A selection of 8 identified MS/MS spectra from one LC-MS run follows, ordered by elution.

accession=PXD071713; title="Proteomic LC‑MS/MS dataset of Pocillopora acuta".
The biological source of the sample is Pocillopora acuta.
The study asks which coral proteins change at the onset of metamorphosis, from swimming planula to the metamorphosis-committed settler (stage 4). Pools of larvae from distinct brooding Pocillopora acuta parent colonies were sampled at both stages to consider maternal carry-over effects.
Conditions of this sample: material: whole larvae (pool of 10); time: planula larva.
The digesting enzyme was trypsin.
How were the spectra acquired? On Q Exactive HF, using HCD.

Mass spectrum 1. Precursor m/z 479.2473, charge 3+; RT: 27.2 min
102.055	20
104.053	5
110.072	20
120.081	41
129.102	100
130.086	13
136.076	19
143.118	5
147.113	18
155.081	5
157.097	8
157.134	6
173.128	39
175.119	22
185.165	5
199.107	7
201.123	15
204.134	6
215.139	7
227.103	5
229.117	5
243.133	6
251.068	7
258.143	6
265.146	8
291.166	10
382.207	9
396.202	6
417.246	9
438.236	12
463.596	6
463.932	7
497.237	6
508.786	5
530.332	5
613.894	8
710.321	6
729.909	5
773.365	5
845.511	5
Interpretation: KFHLEEDVFSGK
Assignment confidence: fairly high
Not ruled out: none
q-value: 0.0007
Matched peaks: 102.055 [E immonium] | 110.072 [H immonium] | 120.081 [F immonium] | 129.102 [y1-H2O] | 130.086 [y1-NH3] | 147.113 [y1] | 204.134 [y2] | 291.166 [y3] | 396.202 [b3-NH3] | 438.236 [y4]

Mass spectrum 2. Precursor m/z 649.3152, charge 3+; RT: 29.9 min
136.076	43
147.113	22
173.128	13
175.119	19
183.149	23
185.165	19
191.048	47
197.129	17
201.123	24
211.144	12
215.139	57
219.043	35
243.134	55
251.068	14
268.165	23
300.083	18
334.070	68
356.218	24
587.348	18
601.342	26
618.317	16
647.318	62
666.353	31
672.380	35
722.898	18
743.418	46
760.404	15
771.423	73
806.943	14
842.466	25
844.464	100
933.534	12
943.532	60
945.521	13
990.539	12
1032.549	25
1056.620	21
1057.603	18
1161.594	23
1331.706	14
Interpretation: DCDAPLGIESGKIPNSAMK
Assignment confidence: fairly high
Not ruled out: none
Matched peaks: 147.113 [y1] | 191.048 [a2] | 219.043 [b2] | 268.165 [int. PLG] | 334.070 [b3] | 647.318 [y6] | 666.353 [y13²⁺] | 722.898 [y14²⁺] | 760.404 [y7] | 771.423 [y15²⁺] | 806.943 [y16²⁺] | 945.521 [y9] | 1032.549 [y10] | 1161.594 [y11] | 1331.706 [y13]

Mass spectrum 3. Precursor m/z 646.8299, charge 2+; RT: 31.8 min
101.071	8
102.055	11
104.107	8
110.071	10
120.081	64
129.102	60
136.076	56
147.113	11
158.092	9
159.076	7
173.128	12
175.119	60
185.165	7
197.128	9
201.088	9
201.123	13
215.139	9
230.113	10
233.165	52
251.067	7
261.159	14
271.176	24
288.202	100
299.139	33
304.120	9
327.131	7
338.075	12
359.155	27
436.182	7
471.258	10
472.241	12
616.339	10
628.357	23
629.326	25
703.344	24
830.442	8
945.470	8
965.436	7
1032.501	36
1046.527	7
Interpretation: FLSDCVGPVVEK
Assignment confidence: fairly high
Not ruled out: none
Matched peaks: 102.055 [E immonium] | 120.081 [F immonium] | 129.102 [y1-H2O] | 147.113 [y1] | 233.165 [a2] | 261.159 [b2] | 830.442 [y8] | 945.470 [y9] | 1032.501 [y10]

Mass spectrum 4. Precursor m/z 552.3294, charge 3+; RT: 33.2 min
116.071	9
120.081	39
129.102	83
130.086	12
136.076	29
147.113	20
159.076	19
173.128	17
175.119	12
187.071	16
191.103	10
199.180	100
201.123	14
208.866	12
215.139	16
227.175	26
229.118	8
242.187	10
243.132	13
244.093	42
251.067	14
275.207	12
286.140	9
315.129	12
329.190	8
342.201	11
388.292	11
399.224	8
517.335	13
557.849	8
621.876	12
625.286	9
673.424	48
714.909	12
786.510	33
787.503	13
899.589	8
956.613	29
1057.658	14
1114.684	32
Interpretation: IIDAGAGTGLIGVELKK
Assignment confidence: high
Not ruled out: none
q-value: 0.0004
Matched peaks: 129.102 [y1-H2O] | 130.086 [y1-NH3] | 147.113 [y1] | 159.076 [int. GT] | 187.071 [int. DA] | 199.180 [a2] | 201.123 [int. ID-CO] | 215.139 [int. EL-CO] | 227.175 [b2] | 229.118 [int. ID] | 242.187 [int. LK] | 243.132 [int. EL] | 244.093 [int. DAG] | 275.207 [y2] | 286.140 [int. GVE] | 315.129 [int. DAGA] | 342.201 [b3] | 388.292 [y3] | 399.224 [int. IGVE] | 517.335 [y4] | 557.849 [y11²⁺] | 621.876 [y13²⁺] | 673.424 [y6] | 714.909 [y15²⁺] | 786.510 [y7] | 899.589 [y8] | 956.613 [y9] | 1057.658 [y10] | 1114.684 [y11]

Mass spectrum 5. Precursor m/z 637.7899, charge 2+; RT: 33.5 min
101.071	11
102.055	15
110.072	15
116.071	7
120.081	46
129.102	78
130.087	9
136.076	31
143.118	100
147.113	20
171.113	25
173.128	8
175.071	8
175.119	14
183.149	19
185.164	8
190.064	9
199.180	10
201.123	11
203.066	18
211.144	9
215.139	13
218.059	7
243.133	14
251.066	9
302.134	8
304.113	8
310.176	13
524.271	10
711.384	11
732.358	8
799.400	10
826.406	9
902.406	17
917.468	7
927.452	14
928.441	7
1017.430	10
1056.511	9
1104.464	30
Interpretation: GISDCFQDVYK
Assignment confidence: fairly high
Not ruled out: none
Matched peaks: 101.071 [Q immonium] | 120.081 [F immonium] | 129.102 [y1-H2O] | 130.087 [y1-NH3] | 136.076 [Y immonium] | 143.118 [a2] | 147.113 [y1] | 171.113 [b2] | 173.128 [int. IS-CO] | 175.071 [int. SD-CO] | 201.123 [int. IS] | 203.066 [int. SD] | 310.176 [y2] | 524.271 [y4] | 799.400 [y6] | 902.406 [y7] | 1017.430 [y8] | 1104.464 [y9]

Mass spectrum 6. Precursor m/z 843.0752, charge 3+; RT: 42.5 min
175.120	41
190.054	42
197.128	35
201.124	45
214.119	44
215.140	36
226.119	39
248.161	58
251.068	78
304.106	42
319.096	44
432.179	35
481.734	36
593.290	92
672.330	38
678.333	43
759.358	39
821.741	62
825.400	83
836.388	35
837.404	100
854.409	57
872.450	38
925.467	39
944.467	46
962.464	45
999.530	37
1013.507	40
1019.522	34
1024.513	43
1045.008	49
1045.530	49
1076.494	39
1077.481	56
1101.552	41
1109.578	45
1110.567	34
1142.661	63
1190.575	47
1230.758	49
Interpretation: [+42.0106]-M[+15.9949]ELAHTLPASEVLDHFSVDETK
Assignment confidence: high
Not ruled out: none
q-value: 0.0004
Matched peaks: 190.054 [b1] | 248.161 [y2] | 319.096 [b2] | 432.179 [b3] | 481.734 [y8²⁺] | 678.333 [y6] | 821.741 [p-CH4SO³⁺] | 825.400 [y7] | 837.404 [y15²⁺] | 854.409 [b7] | 944.467 [y17²⁺] | 962.464 [y8] | 1045.530 [b10-CH4SO] | 1077.481 [y9] | 1190.575 [y10]

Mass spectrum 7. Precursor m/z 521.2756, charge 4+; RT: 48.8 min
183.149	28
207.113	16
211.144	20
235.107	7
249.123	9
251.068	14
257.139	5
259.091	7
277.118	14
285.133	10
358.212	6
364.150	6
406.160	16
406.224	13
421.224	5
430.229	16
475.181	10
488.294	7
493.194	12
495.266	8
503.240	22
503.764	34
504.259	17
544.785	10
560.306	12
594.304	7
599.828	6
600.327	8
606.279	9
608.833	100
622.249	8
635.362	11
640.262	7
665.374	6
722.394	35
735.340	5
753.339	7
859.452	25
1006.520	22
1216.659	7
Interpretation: ISFEEFLPIFHSFGQRK
Assignment confidence: high
Not ruled out: none
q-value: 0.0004
Matched peaks: 183.149 [int. LP-CO] | 207.113 [int. SF-CO] | 211.144 [int. LP] | 235.107 [int. SF] | 249.123 [int. FE-CO] | 257.139 [int. FH-CO] | 259.091 [int. EE] | 277.118 [int. FE] | 285.133 [int. FH] | 358.212 [int. FLP] | 364.150 [int. SFE] | 406.160 [int. FEE] | 406.224 [y10³⁺] | 421.224 [y7-H2O²⁺] | 430.229 [y7²⁺] | 488.294 [y4] | 493.194 [int. SFEE] | 503.764 [y8²⁺] | 560.306 [y9²⁺] | 599.828 [y10-H2O²⁺] | 600.327 [y10-H2O²⁺ M+1] | 606.279 [b5] | 608.833 [y10²⁺] | 635.362 [y5] | 665.374 [y11²⁺] | 722.394 [y6] | 735.340 [b6-H2O] | 753.339 [b6] | 859.452 [y7] | 1006.520 [y8] | 1216.659 [y10]

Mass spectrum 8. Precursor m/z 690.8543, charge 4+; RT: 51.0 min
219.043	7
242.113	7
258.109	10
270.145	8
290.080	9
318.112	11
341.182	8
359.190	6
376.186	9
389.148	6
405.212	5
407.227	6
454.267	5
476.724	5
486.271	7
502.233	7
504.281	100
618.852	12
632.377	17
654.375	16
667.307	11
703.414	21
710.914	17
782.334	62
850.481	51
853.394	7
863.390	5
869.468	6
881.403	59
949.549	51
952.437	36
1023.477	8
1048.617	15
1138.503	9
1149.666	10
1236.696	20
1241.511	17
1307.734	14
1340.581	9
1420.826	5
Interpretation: KFEFDDVAADCVLASTVVFAKPPYK
Assignment confidence: fairly high
Not ruled out: none
Matched peaks: 219.043 [int. DC] | 258.109 [int. AAD] | 290.080 [int. ADC] | 318.112 [int. DCV] | 359.190 [int. ASTV] | 389.148 [int. ADCV] | 405.212 [b3] | 407.227 [y3] | 476.724 [b8²⁺] | 486.271 [y4-H2O] | 504.281 [y4] | 618.852 [y11²⁺] | 632.377 [y5] | 654.375 [y12²⁺] | 667.307 [b5] | 703.414 [y6] | 710.914 [y13²⁺] | 782.334 [b6] | 850.481 [y7] | 863.390 [b7-H2O] | 869.468 [y16²⁺] | 881.403 [b7] | 949.549 [y8] | 952.437 [b8] | 1023.477 [b9] | 1048.617 [y9] | 1138.503 [b10] | 1149.666 [y10] | 1236.696 [y11] | 1241.511 [b11] | 1307.734 [y12] | 1340.581 [b12] | 1420.826 [y13]